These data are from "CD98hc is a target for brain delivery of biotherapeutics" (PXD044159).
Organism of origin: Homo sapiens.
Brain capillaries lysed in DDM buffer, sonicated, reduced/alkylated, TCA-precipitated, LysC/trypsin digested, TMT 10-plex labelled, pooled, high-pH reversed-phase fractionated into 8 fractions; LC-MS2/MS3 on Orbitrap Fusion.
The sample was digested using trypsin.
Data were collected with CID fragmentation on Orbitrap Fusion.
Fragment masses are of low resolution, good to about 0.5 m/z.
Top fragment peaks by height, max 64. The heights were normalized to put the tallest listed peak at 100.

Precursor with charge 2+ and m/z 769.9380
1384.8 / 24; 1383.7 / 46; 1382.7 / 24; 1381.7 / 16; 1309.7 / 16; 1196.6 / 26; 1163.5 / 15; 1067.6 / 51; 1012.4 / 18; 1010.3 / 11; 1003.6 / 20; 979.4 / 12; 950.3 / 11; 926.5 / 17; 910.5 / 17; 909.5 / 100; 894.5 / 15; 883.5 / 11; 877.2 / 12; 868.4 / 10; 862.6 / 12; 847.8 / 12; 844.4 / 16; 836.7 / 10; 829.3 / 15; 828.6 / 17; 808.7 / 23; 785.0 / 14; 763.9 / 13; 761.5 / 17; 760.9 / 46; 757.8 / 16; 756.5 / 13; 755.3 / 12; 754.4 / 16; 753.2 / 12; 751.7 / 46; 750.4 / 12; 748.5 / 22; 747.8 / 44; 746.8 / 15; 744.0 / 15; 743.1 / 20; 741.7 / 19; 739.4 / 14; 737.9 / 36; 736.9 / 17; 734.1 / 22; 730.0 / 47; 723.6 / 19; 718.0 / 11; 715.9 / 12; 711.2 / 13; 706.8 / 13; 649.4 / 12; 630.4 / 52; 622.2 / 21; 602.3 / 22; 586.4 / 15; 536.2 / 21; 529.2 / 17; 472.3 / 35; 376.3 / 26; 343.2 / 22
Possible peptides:
1. (+229.16)-LEGTPYLC(+57.02)K(+229.16): high, 99%
Modified residues: a TMT 6/10/11-plex tag on the N-terminus, carbamidomethylation on C8 and a TMT 6/10/11-plex tag on K9 | Formula: C64[13C]8H117N13[15N]2O19S | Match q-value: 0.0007 | Taxon: Homo sapiens | Precursor neutral mass: 1537.861 Da | Residues whose order the peaks leave open: P5-Y6
Annotation: y5 at 909.5 | b4 at 630.4 | y7 at 1067.6 | precursor-H2O^2 at 760.9 | b2 at 472.3 | y8 at 1196.6 | y1 at 376.3 | b1 at 343.2 | a4 at 602.3 | y2 at 536.2 | b7 at 1003.6 | y5 isotope at 910.5 | b3 at 529.2 | b8 at 1163.5 | y3 at 649.4